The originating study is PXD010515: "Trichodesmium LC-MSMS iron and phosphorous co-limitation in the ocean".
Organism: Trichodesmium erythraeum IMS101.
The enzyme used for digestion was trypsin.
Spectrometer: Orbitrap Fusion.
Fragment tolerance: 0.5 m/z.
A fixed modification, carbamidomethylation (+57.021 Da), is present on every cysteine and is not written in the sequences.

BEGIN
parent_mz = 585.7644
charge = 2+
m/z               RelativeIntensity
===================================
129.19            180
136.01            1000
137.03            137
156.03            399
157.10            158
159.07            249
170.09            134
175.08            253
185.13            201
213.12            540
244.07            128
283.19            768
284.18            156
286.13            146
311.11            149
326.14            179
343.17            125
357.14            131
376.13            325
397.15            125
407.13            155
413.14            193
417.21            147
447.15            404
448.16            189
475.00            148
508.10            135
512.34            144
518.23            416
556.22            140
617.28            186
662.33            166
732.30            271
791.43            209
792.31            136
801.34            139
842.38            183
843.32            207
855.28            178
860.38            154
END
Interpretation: FYQDVAAYGH
P(correct): 99%
Elemental formula: C55H71N13O16
Precursor mass error: +0.1 ppm
Intensity explained: 55%
Cleavages seen: 9 of 9
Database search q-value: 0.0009
Organism: Trichodesmium erythraeum
Precursor neutral mass: 1169.514 Da
Residues whose order the peaks leave open: none
Ion assignments: 136.01 is immonium Y, 283.19 is a2, 213.12 is y2, 518.23 is y5, 447.15 is y4, 156.03 is y1, 376.13 is y3, 732.30 is y7, 843.32 is y8-NH3, 617.28 is y6, 842.38 is y8-H2O, 860.38 is y8, 311.11 is b2, 512.34 is y9 2+